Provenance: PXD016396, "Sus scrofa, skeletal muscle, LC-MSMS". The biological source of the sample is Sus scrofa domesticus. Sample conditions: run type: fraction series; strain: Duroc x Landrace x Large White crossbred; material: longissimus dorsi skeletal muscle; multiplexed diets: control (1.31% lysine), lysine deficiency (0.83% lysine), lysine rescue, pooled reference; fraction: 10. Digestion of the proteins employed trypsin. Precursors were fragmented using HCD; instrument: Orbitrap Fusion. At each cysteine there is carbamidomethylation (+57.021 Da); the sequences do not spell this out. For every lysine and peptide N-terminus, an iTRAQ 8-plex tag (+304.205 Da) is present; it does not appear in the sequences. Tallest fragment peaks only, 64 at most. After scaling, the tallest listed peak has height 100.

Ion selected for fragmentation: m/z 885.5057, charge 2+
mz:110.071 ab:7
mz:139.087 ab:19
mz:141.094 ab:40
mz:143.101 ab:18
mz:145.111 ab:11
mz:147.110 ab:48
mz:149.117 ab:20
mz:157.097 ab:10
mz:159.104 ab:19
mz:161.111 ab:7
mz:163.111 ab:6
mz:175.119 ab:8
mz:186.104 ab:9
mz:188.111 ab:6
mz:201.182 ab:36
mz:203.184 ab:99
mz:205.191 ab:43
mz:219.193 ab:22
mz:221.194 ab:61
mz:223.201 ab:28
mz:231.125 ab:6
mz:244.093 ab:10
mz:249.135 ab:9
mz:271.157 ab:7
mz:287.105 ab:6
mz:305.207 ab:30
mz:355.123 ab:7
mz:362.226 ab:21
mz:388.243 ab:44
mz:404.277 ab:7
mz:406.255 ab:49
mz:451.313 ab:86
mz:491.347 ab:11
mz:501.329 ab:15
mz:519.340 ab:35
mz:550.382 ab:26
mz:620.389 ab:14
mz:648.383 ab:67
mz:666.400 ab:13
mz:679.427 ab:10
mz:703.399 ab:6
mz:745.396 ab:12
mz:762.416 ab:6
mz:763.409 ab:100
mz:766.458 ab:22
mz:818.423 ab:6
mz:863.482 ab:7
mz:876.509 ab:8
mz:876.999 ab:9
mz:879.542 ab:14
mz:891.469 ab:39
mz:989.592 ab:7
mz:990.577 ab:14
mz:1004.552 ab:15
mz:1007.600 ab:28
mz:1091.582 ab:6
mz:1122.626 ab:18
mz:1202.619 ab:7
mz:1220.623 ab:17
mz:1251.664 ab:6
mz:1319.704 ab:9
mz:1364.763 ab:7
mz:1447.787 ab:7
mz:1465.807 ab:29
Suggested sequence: TLEDQLSEVK
Confidence: confident
Chemical formula: C63[13C]14H132N18[15N]2O26
Monoisotopic mass: 1769.0032 Da
Matched intensity: 47%
What each peak is: 244.093 is int DQ, 406.255 is b1, 451.313 is y1, 491.347 is a2, 501.329 is b2-H2O, 519.340 is b2, 550.382 is y2, 620.389 is a3, 648.383 is b3, 679.427 is y3, 745.396 is b4-H2O, 763.409 is b4, 766.458 is y4, 876.999 is prec-NH3^2+, 879.542 is y5, 891.469 is b5, 989.592 is y6-H2O, 990.577 is y6-NH3, 1004.552 is b6, 1007.600 is y6, 1091.582 is b7, 1122.626 is y7, 1202.619 is b8-H2O, 1220.623 is b8, 1251.664 is y8, 1319.704 is b9, 1364.763 is y9